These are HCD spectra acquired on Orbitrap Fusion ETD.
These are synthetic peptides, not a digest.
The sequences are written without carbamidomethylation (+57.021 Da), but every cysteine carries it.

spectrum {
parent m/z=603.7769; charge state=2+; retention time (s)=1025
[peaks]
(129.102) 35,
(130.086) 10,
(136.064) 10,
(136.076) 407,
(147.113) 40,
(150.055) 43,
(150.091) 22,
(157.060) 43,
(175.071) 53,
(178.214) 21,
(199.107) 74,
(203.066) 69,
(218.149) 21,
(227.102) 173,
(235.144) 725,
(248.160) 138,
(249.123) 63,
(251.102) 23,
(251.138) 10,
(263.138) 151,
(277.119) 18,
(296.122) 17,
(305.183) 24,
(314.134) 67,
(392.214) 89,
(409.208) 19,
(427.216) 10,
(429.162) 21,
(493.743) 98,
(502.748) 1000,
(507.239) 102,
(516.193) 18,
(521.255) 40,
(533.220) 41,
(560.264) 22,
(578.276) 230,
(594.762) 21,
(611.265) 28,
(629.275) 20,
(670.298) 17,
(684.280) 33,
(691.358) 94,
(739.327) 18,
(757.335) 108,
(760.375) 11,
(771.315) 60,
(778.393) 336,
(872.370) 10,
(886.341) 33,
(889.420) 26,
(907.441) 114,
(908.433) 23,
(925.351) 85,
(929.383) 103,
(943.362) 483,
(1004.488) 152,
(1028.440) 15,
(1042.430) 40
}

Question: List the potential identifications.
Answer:
  SDPESLGGTDTK (0.99)

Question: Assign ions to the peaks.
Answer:
| m/z | ion |
|---|---|
| 147.11 | y1 |
| 248.16 | y2 |
| 521.26 | y5 |
| 578.28 | y6 |
| 691.36 | y7 |
| 778.39 | y8 |
| 907.44 | y9 |
| 1004.49 | y10 |
| 502.75 | y10^2+ |
| 560.26 | y11^2+ |
| 203.07 | b2 |
| 429.16 | b4 |
| 516.19 | b5 |
| 629.28 | b6 |
| 129.10 | y1-H2O |
| 130.09 | y1-NH3 |
| 760.38 | y8-H2O |
| 889.42 | y9-H2O |
| 493.74 | y10-H2O^2+ |
| 611.27 | b6-H2O |
| 1042.43 | b11-H2O |
| 175.07 | a2 |
| 199.11 | internal PE-CO |
| 227.10 | internal PE |
| 296.12 | internal PES-H2O |
| 314.13 | internal PES |
| 427.22 | internal PESL |
| 908.43 | y9 M+1 |